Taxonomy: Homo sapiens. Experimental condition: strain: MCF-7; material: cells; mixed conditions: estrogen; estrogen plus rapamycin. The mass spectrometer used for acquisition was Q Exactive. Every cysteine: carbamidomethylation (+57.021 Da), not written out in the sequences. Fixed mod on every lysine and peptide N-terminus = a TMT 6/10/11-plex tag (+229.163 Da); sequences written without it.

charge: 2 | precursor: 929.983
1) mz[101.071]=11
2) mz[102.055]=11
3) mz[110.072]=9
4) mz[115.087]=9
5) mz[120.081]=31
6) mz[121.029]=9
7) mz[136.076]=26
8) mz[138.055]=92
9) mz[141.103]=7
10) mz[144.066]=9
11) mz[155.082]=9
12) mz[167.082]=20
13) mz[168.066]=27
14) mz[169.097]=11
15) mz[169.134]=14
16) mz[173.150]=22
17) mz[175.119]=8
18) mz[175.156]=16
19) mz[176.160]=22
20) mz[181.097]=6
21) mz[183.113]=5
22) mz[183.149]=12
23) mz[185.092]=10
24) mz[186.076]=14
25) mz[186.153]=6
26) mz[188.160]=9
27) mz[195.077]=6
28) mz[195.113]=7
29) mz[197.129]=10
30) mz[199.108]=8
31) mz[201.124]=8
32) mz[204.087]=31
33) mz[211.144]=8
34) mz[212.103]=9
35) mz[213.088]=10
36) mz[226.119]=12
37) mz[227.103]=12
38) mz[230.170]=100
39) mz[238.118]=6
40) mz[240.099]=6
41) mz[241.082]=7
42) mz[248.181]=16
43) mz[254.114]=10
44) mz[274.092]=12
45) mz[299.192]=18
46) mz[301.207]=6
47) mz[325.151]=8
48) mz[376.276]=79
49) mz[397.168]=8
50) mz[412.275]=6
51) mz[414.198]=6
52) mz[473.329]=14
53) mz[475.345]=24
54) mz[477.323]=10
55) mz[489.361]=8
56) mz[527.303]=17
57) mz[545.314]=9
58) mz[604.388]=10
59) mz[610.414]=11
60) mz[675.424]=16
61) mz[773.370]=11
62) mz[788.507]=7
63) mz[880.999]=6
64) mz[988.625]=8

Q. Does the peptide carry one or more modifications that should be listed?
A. Yep: phosphorylation on S1.

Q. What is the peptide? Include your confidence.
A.
- S[Phospho]LDMDSIIAEVK | 0.99

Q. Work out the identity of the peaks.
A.
102.055	immonium E
230.170	tag ion
376.276	y1
397.168	b1
412.275	b2-H3PO4
475.345	y2
527.303	b3-H3PO4
604.388	y3
675.424	y4
773.370	b5-H3PO4
788.507	y5
880.999	prec-H3PO4²⁺
988.625	y7